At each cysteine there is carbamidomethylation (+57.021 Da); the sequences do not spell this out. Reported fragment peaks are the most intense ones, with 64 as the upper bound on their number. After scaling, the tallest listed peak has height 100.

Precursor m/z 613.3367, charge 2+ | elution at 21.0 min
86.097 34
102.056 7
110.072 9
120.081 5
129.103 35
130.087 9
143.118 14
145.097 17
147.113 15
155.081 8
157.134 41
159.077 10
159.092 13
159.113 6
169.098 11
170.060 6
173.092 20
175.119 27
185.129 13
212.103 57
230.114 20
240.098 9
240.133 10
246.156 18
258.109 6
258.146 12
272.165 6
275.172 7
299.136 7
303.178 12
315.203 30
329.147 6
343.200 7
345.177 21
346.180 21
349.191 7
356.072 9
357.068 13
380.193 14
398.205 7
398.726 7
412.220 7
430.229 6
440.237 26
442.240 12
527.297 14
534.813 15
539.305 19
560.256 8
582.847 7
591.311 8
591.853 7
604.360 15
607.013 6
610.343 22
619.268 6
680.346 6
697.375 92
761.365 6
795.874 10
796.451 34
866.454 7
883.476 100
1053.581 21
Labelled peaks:
86.097	immonium L/I
110.072	immonium H
145.097	a(2)
155.081	b(2)-H2O
159.077	internal-TG
173.092	b(2)
175.119	y(1)
212.103	b(3)-H2O
230.114	b(3)
240.133	internal-GLS-H2O
258.146	internal-GLS
303.178	y(2)
315.203	a(4)
343.200	b(4)
345.177	internal-SVSA
349.191	y(6)++
398.726	y(7)++
412.220	b(5)-H2O
430.229	b(5)
440.237	y(3)
442.240	y(8)++
527.297	y(10)++
539.305	y(4)
610.343	y(5)
680.346	y(6)-NH3
697.375	y(6)
796.451	y(7)
866.454	y(8)-NH3
883.476	y(8)
1053.581	y(10)
Potential peptides: {"ATGLSVSAVHQR": "very strong"}
PTMs: none; Molecular formula: C51H88N18O17; Monoisotopic mass: 1224.6575 Da; Error: +1.1 ppm; Protein match: AsnC-family transcriptional regulator (Partial) (FRAAL3761, Q0RJA8); Residues: 27-38; Taxon: Frankia alni; Measured neutral mass: 1224.659 Da; Order taken from the database: A1-T2

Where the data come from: Species sampled: Frankia alni ACN14a. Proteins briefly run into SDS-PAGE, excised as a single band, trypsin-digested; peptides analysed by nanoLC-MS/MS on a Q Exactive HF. The sample: strain: ACN14a. Protease for the digest: trypsin.